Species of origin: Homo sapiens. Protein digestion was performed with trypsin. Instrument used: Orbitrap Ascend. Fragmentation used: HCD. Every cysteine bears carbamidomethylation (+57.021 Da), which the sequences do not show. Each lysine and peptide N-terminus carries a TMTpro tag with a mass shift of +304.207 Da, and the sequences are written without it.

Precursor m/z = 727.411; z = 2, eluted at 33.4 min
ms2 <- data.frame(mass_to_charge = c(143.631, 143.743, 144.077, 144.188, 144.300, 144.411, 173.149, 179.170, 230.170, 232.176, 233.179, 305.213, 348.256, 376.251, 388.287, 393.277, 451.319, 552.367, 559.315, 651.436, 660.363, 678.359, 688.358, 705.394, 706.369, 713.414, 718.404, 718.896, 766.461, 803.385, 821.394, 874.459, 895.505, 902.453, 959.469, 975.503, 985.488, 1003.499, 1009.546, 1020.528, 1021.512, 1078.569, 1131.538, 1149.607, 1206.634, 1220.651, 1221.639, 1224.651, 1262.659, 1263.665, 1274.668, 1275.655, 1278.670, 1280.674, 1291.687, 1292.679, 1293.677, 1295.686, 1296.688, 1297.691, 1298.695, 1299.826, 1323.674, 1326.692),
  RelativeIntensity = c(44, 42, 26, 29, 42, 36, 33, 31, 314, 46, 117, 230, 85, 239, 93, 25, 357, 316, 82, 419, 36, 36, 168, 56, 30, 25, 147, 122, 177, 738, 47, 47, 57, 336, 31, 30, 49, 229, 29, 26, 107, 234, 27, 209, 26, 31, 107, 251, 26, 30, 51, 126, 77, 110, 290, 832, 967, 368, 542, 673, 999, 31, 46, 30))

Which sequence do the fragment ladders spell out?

Precursor m/z 727.411, charge 2+, neutral mass 1452.807 Da.

With water plus a proton (19.018) as the starting point, the y ladder from the C-terminus reads:
y1 451.319: +432.301 = K(+304.21)
y2 552.367: +101.048 = T
y3 651.436: +99.069 = V
y4 766.461: +115.025 = D
y5 895.505: +129.044 = E
y6 1009.546: +114.041 = N
y7 1078.569: +69.023 = S(-18.01)
MH+ exceeds the last y ion by 375.25, corresponding to A with the terminal +304.21

b-ion ladder, read starting at the N-terminus, from a single proton (1.007):
b1 376.251: +375.244 = A with the terminal +304.21
b 559.315: +183.064 = an unresolved gap
b 688.358: +129.043 = E
b 803.385: +115.027 = D
b 902.453: +99.068 = V
b 1003.499: +101.046 = T
(MH+ - H2O) less the final b ion: 432.31 = K(+304.21)

The sequence assigned to this spectrum is AS(-h2o)NEDVTK, and its computed mass is 1452.807 Da.

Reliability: very likely
Fragment matches: b5 (803.385), y3 (651.436), y1 (451.319), b6 (902.453), y2 (552.367), b1 (376.251), y7 (1078.569), intact tag (305.213), b7 (1003.499), y4 (766.461), b4 (688.358), precursor-H2O^2+ (718.404), precursor-NH3^2+ (718.896), a1 (348.256), b3 (559.315), y5 (895.505), b7-H2O (985.488), a6 (874.459), a4 (660.363), a7 (975.503), y6 (1009.546)